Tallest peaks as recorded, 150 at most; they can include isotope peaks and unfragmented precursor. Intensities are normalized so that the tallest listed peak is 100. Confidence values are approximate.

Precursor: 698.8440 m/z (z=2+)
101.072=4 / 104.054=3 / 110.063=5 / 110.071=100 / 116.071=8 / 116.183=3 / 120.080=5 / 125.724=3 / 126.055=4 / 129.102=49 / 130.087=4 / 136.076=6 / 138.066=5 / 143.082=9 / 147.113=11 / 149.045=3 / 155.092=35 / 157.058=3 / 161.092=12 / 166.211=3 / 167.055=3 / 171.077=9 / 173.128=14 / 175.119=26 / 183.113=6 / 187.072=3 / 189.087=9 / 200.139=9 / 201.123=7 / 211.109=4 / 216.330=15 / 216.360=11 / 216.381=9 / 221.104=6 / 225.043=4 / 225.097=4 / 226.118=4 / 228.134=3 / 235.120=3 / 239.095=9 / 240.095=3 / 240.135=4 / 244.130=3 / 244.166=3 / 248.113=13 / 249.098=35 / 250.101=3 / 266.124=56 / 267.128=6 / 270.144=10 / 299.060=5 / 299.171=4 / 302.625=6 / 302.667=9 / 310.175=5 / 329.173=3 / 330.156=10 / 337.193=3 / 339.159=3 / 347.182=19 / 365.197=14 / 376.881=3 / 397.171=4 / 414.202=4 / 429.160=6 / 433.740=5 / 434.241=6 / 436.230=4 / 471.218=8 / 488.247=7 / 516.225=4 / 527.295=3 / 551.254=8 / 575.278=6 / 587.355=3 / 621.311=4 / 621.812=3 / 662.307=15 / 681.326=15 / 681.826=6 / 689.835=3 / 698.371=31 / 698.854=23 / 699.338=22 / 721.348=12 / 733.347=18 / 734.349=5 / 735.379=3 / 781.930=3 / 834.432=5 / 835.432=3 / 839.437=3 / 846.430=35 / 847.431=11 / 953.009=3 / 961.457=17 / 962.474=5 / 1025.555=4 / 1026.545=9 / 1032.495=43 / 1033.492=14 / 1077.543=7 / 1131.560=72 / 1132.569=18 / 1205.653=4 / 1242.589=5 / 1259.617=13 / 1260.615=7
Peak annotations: imm H at 110.071; y11 at 1131.560; b2 at 266.124; y10 at 1032.495; b2-NH3 at 249.098; y8 at 846.430; y1 at 175.119; b3-H2O at 347.182; y11 M+1 at 1132.569; y7 at 733.347; y9 at 961.457; y6 at 662.307; b3 at 365.197; y10 M+1 at 1033.492; b2-H2O at 248.113; y12 at 1259.617; y8 M+1 at 847.431; int QV-CO at 200.139; b5 at 551.254; y4-NH3 at 471.218; y4 at 488.247; y12 M+1 at 1260.615; y5 at 575.278; b2 M+1 at 267.128; y12-NH3 at 1242.589; y7 M+1 at 734.349; b4 at 436.230; int QVA at 299.171; imm Q at 101.072; y12-H2O++ at 621.311; b7 at 735.379; precursor-H2O++ at 689.835; y12-H2O++ M+1 at 621.812; int QV at 228.134; int AD at 187.072; b2-NH3 M+1 at 250.101; a3 at 337.193
Candidates:
- HQVADIASSPSER (0.99)
Mods: none | Molecular formula: C57H93N19O22 | Precursor mass error: -0.6 ppm | Bond coverage: 10 of 12 | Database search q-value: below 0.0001 | Protein: Lamino associated polypeptide 2 emerin (EmuJ_000759500, A0A068Y5H0) | Position in protein: 103-115 | Species: Echinococcus multilocularis

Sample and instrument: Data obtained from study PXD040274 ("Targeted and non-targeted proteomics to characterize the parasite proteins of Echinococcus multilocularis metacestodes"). The sample was obtained from Echinococcus multilocularis. Conditions of this sample: material: metacestode vesicle tissue; method: nanoLC C18, Q Exactive, data-dependent label-free. Enzyme used for proteolysis: trypsin. The fragments were produced by HCD.